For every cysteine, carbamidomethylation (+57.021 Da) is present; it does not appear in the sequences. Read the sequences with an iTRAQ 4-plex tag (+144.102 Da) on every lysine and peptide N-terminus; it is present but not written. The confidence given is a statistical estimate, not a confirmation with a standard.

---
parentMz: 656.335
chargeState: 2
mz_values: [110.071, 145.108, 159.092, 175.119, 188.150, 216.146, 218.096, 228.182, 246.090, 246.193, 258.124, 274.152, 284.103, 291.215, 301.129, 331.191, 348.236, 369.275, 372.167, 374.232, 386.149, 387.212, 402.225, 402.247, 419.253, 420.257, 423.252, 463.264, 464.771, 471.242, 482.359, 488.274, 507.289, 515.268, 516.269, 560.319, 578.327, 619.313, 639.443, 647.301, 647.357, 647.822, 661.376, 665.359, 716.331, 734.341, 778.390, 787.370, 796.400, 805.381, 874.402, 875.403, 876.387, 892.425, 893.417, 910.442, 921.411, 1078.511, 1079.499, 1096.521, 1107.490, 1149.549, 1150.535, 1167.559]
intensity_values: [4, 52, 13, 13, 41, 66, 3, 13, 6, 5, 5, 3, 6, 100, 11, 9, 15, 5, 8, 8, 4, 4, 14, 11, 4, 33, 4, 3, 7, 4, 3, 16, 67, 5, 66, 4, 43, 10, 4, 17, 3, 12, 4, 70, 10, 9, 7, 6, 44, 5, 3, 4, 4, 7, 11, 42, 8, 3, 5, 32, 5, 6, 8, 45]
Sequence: AWNMSASEK
How sure: 99%
Mods: only the fixed ones | Molecular formula: C51[13C]6H90N14[15N]2O17S | Monoisotopic mass: 1310.6533 Da | Share of listed intensity explained: 77% | Backbone bonds with an ion: 8 of 8 | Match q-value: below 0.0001 | From protein: Threonine synthase-like 1 (Thnsl1, Q8BH55) | Protein positions: 94-102 | Species: Mus musculus | Observed mass: 1310.655 Da
Assigned peaks: 291.215: y1 | 420.257: y2 | 507.289: y3 | 578.327: y4 | 665.359: y5 | 796.400: y6 | 910.442: y7 | 1096.521: y8 | 216.146: b1 | 402.225: b2 | 516.269: b3 | 734.341: b5 | 805.381: b6 | 402.247: y2-H2O | 560.319: y4-H2O | 778.390: y6-H2O | 893.417: y7-NH3 | 1078.511: y8-H2O | 1079.499: y8-NH3 | 716.331: b5-H2O | 787.370: b6-H2O | 874.402: b7-H2O | 188.150: a1 | 374.232: a2 | 488.274: a3 | 647.822: precursor-NH3(2+) | 218.096: int. NM-CO | 246.090: int. NM | 301.129: int. WN | 159.092: imm(W) | 145.108: tag ion | 875.403: b7-H2O M+1

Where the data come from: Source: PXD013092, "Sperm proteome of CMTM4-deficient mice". Source organism: Mus musculus. Recorded for this sample: material: sperm; itraq mix: Cmtm4 knockout and wild type. Proteins were proteolysed with trypsin. The measurements were made on Q Exactive.